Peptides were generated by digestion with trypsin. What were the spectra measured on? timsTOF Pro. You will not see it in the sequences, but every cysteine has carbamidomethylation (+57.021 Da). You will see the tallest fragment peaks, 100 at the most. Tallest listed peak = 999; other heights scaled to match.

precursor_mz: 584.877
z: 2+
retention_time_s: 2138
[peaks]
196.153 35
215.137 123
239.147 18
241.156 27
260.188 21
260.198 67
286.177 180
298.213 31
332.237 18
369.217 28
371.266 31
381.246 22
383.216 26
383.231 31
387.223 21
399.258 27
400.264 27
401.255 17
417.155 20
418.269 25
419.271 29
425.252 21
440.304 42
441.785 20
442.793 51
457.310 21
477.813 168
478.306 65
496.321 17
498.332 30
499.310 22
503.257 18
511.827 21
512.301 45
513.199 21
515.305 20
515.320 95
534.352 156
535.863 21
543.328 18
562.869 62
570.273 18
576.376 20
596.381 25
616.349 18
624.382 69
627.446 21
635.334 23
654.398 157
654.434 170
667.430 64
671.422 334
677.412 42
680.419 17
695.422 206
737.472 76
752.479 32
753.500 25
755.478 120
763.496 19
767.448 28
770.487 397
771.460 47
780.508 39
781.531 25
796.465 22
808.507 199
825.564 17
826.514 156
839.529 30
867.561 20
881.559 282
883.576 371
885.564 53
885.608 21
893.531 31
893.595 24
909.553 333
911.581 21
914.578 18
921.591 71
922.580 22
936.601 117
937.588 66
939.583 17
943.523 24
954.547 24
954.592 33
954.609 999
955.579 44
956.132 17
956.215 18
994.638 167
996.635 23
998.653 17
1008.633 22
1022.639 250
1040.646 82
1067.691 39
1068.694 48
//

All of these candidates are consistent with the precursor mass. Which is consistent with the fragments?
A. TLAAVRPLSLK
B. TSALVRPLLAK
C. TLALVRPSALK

Select C (TLALVRPSALK). Tally of matched b and y ions: 11 for A, 4 for B and 18 for C.

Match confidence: very high, 99%
Fragment assignments: 215.137 is b2; 260.198 is y2; 286.177 is b3; 298.213 is internal LAL; 369.217 is internal PSAL; 371.266 is a4; 381.246 is b4-18; 399.258 is b4; 418.269 is y4; 477.813 is y9^2; 498.332 is b5; 511.827 is b10^2; 515.320 is y5; 534.352 is y10^2; 654.398 is y6-17; 654.434 is b6; 671.422 is y6; 752.479 is y7-18; 770.487 is y7; 881.559 is a9; 883.576 is y8; 909.553 is b9; 936.601 is y9-18; 937.588 is y9-17; 954.609 is y9; 994.638 is a10; 1022.639 is b10; 1067.691 is y10; 1068.694 is y10 13C